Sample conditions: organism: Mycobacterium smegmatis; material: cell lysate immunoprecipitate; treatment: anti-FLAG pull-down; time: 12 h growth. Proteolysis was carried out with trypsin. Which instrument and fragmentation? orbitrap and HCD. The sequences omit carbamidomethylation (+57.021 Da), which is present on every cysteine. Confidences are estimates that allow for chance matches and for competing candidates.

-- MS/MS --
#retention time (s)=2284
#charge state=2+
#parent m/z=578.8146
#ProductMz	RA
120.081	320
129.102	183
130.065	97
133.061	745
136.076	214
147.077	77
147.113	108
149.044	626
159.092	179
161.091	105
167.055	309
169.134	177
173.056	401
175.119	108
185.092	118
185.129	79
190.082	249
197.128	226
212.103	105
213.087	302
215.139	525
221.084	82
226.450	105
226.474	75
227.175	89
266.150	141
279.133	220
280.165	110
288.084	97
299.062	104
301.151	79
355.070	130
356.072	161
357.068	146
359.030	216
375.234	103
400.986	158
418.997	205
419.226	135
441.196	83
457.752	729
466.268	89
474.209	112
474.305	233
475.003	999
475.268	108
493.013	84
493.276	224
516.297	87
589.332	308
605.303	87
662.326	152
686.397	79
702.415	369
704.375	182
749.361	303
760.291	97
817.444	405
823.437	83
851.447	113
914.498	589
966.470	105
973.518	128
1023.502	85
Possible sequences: {"ELPDLDVTVR": "99%"}
Modifications: none
Formula: C50H85N13O18
Theoretical neutral mass: 1155.6136 Da
Backbone bonds with an ion: 7 of 9
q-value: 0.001
Fragment assignments: y8++ (457.752), y8 (914.498), a2 (215.139), y7 (817.444), y6 (702.415), y5 (589.332), y4 (474.305), y1 (175.119), y3 (375.234), PDLD internal (441.196)